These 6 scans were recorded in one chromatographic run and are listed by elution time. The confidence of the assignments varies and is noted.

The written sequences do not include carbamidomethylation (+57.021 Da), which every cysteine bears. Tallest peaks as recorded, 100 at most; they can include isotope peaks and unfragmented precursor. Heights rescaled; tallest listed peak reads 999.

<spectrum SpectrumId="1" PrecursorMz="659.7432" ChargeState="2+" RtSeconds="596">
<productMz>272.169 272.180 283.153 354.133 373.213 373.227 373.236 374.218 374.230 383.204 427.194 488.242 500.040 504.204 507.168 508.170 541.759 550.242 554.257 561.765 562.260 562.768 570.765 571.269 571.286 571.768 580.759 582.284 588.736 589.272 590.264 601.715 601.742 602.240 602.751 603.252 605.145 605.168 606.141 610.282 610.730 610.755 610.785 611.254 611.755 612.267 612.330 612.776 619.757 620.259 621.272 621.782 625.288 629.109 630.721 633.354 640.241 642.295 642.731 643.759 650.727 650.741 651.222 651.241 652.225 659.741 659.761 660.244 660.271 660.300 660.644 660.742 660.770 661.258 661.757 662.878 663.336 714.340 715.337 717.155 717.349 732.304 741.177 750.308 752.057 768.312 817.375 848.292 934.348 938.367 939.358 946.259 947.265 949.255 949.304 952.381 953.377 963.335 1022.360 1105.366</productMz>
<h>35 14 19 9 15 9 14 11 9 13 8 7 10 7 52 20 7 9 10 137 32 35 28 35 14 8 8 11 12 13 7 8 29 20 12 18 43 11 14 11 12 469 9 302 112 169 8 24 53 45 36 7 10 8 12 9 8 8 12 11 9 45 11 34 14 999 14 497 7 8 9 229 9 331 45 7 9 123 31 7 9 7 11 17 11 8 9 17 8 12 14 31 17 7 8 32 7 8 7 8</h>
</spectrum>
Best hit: RGS(+79.97)GS(+79.97)PEDTPR 99%
Elemental formula: C45H77N17O25P2
Error: -2.5 ppm
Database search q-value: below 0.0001
From protein: Dedicator of cytokinesis protein 6 (DOCK6, Q96HP0)
Annotated peaks:
ion	m/z
y2	272.169
y3	373.213
y4	488.242
y6	714.340
y8	938.367
y9	1105.366
b5	605.145
b8	946.259
y9-H3PO4++	504.204
b3-H3PO4	283.153
b5-H3PO4	507.168
b8-H3PO4	848.292
parent-H3PO4++	610.755
parent-H2O++	650.741
parent-NH3++	651.222
parent++	659.741
b5-H3PO4 13C	508.170
parent-H3PO4++ 13C	611.254
parent-H3PO4++ 13C2	611.755
parent-H2O++ 13C	651.241
parent++ 13C	660.244
y6 13C	715.337
b8 13C	947.265

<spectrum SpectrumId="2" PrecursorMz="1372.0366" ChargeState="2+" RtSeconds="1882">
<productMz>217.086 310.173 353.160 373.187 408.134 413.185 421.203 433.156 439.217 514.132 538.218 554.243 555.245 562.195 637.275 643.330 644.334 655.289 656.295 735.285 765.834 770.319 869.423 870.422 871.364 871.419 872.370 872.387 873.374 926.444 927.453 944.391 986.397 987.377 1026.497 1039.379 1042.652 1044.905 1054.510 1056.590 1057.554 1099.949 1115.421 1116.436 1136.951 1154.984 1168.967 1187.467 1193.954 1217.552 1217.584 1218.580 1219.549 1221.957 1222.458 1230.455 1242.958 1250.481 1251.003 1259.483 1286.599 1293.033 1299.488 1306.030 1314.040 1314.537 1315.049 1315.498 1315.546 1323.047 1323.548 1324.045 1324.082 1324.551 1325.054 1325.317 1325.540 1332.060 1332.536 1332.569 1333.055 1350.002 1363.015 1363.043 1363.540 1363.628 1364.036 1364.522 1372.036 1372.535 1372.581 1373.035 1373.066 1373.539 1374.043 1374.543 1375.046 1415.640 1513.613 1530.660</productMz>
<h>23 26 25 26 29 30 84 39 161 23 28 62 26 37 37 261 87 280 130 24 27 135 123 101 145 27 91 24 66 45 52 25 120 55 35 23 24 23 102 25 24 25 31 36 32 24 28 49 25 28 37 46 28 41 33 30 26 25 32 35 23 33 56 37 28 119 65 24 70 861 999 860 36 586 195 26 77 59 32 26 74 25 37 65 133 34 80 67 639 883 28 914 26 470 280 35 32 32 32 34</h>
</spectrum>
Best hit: GLMAGGRPEGQYS(+79.97)EDEDTDTDEYK 99%
Elemental formula: C109H164N29O50PS
Error: -2.0 ppm
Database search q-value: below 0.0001
From protein: Chaperone Ric-8A (RIC8A, Q9NPQ8)
Annotated peaks:
ion	m/z
y2	310.173
y3	439.217
y4	554.243
y5	655.289
y6	770.319
y7	871.364
y8	986.397
y9	1115.421
y10	1230.455
b4	373.187
b7	643.330
b9	869.423
b10	926.444
b11	1054.510
b12	1217.584
b14	1513.613
b18++	987.377
b19++	1044.905
y3-H2O	421.203
y5-H2O	637.275
y20-H3PO4++	1136.951
b13-H3PO4	1286.599
b14-H3PO4	1415.640
b15-H3PO4	1530.660
b15-H3PO4++	765.834
parent-H3PO4++	1323.047
parent-H2O++	1363.043
parent++	1372.036
internal-DTDT	433.156
y4 13C	555.245
b7 13C	644.334
y5 13C	656.295
b9 13C	870.422
b9 13C2	871.419
y7 13C	872.370
y7 13C2	873.374
b10 13C	927.453
b12 13C	1218.580
parent-H3PO4++ 13C	1323.548
parent-H3PO4++ 13C2	1324.045
parent-H3PO4++ 13C3	1324.551
parent-H2O++ 13C	1363.540
parent-H2O++ 13C2	1364.036
parent++ 13C	1372.535
parent++ 13C2	1373.035
parent++ 13C3	1373.539

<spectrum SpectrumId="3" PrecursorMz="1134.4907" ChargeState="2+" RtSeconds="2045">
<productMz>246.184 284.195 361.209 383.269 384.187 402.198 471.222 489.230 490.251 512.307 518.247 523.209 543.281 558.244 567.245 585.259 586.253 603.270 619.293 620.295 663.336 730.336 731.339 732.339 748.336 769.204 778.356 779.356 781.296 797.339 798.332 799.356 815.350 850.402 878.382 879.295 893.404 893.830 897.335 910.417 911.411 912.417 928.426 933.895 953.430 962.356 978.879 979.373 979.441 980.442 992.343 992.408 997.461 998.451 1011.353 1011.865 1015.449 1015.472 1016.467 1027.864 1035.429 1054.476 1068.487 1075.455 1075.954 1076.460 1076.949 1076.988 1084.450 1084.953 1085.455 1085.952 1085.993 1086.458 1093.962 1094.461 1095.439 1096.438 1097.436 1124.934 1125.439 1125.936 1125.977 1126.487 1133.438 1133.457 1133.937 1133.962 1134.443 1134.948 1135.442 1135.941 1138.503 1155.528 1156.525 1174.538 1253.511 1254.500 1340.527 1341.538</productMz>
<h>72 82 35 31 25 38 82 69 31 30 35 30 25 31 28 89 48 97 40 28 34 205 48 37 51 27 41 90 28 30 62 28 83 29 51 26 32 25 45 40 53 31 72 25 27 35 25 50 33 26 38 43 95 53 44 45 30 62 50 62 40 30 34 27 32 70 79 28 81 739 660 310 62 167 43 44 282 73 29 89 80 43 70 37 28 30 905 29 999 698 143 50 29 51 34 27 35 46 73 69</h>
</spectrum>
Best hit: SLSNSNPDISGTPTS(+79.97)PDDEVR 99%
Elemental formula: C88H143N26O42P
Error: +3.4 ppm
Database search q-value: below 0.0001
From protein: Dedicator of cytokinesis protein 7 (DOCK7, Q96N67)
Annotated peaks:
ion	m/z
y4	518.247
y6	730.336
y7	897.335
y9	1095.439
y11	1253.511
y12	1340.527
y17++	933.895
b4	402.198
b5	489.230
b6	603.270
b8	815.350
b9	928.426
b10	1015.472
y7-H3PO4	799.356
b4-H2O	384.187
b5-H2O	471.222
b6-H2O	585.259
b6-NH3	586.253
b8-H2O	797.339
b8-NH3	798.332
b9-H2O	910.417
b9-NH3	911.411
b10-H2O	997.461
b10-NH3	998.451
b11-H2O	1054.476
b12-H2O	1155.528
parent-NH3++	1125.977
y6 13C	731.339
y6 13C2	732.339
b9-NH3 13C	912.417
b10 13C	1016.467
y9 13C	1096.438
y9 13C2	1097.436
parent-NH3++ 13C	1126.487
b12-H2O 13C	1156.525
y12 13C	1341.538

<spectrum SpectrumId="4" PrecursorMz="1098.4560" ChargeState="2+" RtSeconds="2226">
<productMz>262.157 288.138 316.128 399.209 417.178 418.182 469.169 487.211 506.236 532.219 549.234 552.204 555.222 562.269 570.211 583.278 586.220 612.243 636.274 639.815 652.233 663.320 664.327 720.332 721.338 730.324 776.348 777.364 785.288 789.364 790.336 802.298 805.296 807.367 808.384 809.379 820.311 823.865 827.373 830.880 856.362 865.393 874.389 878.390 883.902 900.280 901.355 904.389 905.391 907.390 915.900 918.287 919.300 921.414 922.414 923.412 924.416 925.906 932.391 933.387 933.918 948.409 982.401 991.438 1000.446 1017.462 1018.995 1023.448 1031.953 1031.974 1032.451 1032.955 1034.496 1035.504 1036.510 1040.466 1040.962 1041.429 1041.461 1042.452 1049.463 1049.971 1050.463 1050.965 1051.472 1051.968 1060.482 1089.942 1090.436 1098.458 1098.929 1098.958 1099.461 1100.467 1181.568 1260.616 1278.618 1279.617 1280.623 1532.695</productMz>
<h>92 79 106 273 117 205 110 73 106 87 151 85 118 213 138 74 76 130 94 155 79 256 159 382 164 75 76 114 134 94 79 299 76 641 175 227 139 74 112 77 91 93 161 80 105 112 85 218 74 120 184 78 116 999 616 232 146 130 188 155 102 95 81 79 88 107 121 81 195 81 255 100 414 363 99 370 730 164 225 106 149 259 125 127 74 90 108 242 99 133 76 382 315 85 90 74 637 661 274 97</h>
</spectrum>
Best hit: TMTTNSS(+79.97)DPFLNSGTYHSR 65%; alternatively TMTTNS(+79.97)SDPFLNSGTYHSR 30%
The peaks do not settle the modification site.
From protein: Transcriptional coactivator YAP1 (YAP1, P46937)
Annotated peaks (top candidate):
ion	m/z
y3	399.209
y4	562.269
y5	663.320
y6	720.332
y7	807.367
y8	921.414
y9	1034.496
y10	1181.568
y11	1278.618
y11++	639.815
y17++	982.401
b5	549.234
b6	636.274
b8	918.287
y7-H2O	789.364
y7-NH3	790.336
y8-NH3	904.389
y9-NH3	1017.462
y11-H2O	1260.616
b3-H2O	316.128
b4-H2O	417.178
b8-H3PO4	820.311
b8-H2O	900.280
parent-H3PO4++	1049.463
parent-NH3++	1089.942
parent++	1098.458
y5 13C	664.327
y6 13C	721.338
y8-NH3 13C	905.391
y8 13C	922.414
y8 13C2	923.412
y8 13C3	924.416
y9 13C	1035.504
y9 13C2	1036.510
parent-H3PO4++ 13C	1049.971
parent-NH3++ 13C	1090.436
y11 13C	1279.617
y11 13C2	1280.623

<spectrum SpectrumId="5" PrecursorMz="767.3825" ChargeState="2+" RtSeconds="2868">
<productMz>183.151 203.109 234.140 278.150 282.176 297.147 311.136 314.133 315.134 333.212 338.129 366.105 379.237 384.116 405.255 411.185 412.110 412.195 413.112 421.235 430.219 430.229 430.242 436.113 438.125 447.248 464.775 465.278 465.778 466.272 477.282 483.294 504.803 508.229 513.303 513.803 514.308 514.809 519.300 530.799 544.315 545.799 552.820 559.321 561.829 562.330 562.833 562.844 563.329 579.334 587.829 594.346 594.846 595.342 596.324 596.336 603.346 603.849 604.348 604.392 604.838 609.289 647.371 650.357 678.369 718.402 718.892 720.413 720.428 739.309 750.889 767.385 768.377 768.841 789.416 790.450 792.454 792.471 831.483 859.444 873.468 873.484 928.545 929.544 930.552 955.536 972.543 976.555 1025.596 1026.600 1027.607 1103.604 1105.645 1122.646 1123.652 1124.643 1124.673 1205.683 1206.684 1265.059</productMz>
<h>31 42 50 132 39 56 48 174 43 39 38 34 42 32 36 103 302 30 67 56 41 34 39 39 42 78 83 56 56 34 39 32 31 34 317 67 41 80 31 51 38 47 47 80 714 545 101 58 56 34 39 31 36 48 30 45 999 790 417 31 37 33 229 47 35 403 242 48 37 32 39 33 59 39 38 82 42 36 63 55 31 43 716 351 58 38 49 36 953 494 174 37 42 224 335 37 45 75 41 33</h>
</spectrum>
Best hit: TET(+79.97)PPPLASLNVSK 98%
Elemental formula: C64H109N16O25P
Error: +1.1 ppm
From protein: Protein LSM12 (LSM12, Q3MHD2)
Annotated peaks:
ion	m/z
y3	333.212
y4	447.248
y6	647.371
y7	718.402
y8	831.483
y9	928.545
y9++	464.775
y10	1025.596
y10++	513.303
y11	1122.646
y11++	561.829
b3	412.110
y4-NH3	430.229
y11-H2O++	552.820
y12-H3PO4	1205.683
y12-H3PO4++	603.346
b3-H3PO4	314.133
b4-H3PO4	411.185
b8-H3PO4	789.416
a3	384.116
internal-PLASLN	596.336
b3-H3PO4 13C	315.134
b3 13C	413.112
y9++ 13C	465.278
y9++ 13C2	465.778
y10++ 13C	513.803
y10++ 13C2	514.308
y11++ 13C	562.330
y11++ 13C2	562.833
y12-H3PO4++ 13C	603.849
y12-H3PO4++ 13C2	604.348
y9 13C	929.544
y9 13C2	930.552
y10 13C	1026.600
y10 13C2	1027.607
y12-H3PO4 13C	1206.684

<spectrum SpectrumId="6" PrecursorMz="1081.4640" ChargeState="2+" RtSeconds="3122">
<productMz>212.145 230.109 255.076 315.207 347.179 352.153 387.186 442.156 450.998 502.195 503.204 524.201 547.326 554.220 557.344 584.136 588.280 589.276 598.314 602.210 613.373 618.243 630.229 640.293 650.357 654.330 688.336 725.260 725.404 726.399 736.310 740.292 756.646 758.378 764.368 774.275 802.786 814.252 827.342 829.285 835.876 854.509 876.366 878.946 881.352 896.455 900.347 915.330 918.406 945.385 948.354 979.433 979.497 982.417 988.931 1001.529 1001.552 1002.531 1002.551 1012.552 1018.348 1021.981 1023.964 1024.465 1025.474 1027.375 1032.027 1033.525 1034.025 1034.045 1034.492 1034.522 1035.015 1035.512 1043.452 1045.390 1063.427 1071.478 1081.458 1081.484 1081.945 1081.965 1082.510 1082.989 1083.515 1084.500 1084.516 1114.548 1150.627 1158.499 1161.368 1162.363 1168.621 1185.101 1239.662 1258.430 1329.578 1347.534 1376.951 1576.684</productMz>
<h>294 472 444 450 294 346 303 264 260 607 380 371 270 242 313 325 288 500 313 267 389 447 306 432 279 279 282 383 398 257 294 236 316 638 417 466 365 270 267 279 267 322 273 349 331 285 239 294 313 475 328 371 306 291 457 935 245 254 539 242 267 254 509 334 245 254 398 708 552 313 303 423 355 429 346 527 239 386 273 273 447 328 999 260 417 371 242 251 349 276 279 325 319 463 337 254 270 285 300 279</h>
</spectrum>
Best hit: APDMSSS(+79.97)EEFPSFGAQVAPK 45%; alternatively APDMSS(+79.97)SEEFPSFGAQVAPK 25%; alternatively APDMS(+79.97)SSEEFPSFGAQVAPK 20%
The peaks do not settle the modification site.
From protein: Vigilin (HDLBP, Q00341)
Annotated peaks (top candidate):
ion	m/z
y3	315.207
y6	613.373
y10	1001.552
b5	502.195
b10	1161.368
b11	1258.430
b10-H3PO4	1063.427
parent++	1081.458
parent++ 13C	1081.965
b10 13C	1162.363

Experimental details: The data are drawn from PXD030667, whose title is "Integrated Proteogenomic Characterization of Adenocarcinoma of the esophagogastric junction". The sample material stems from Homo sapiens. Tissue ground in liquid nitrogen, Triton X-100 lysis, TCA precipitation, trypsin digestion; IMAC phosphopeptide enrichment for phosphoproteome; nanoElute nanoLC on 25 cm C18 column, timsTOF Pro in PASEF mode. Proteins were subjected to digestion with trypsin.